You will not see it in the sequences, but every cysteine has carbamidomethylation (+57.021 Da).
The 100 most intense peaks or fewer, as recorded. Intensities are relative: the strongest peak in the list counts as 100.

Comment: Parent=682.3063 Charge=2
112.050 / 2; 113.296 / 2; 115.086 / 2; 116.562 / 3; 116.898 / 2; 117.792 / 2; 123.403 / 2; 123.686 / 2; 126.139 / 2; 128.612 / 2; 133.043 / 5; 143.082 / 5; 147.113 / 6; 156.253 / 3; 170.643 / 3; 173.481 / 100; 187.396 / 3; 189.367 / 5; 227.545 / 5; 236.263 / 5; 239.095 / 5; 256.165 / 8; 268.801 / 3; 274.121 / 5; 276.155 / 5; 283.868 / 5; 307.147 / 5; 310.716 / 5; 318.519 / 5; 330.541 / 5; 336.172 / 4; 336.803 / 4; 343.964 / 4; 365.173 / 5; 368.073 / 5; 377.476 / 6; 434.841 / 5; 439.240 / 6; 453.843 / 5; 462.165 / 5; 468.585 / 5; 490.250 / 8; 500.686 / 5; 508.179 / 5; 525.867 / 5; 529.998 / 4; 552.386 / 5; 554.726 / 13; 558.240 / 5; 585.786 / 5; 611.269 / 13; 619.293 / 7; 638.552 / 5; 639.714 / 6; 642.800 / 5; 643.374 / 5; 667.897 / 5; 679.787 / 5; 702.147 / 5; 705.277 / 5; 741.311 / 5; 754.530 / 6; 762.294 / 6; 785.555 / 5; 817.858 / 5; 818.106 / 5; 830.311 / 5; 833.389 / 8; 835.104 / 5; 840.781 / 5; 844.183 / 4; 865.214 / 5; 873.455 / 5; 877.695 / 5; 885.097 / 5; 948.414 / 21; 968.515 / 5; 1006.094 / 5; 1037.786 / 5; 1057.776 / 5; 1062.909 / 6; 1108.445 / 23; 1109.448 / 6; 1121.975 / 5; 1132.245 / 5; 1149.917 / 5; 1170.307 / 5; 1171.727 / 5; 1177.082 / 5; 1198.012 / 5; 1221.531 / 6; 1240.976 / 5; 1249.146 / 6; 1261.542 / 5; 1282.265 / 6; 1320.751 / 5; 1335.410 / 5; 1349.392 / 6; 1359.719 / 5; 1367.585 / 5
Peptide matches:
* AALCN(deam)DVEDVEK	0.99
Mods: deamidation on N5
Elemental formula: C55H90N14O24S
Theoretical neutral mass: 1362.5973 Da
Precursor error: +0.5 ppm
Matched intensity: 22%
Backbone bonds with an ion: 8 of 11
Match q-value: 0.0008
Protein: Soluble inorganic pyrophosphatase 1, chloroplastic (ppa1, Q93Y52)
Residues: 202-213
Organism: Chlamydomonas reinhardtii
Order not fixed by the main ion series: D6-V7, D9-V10
Fragment assignments:
115.086,a(2)
133.043,imm C(cam)
143.082,b(2)
147.113,y(1)
256.165,b(3)
276.155,y(2)
490.250,y(4)
554.726,y(9)²⁺
611.269,y(10)²⁺
619.293,y(5)
833.389,y(7)
948.414,y(8)
1108.445,y(9)
1109.448,y(9)+i
1221.531,y(10)

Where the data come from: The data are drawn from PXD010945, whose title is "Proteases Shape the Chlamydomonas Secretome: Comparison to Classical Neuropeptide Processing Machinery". The sample was prepared from Chlamydomonas reinhardtii. Recorded for this sample: material: soluble secretome of mating gametes; extract: SDS-PAGE gel slice, tryptic digest. Digestion protease: trypsin. Measured on Orbitrap Fusion (HCD).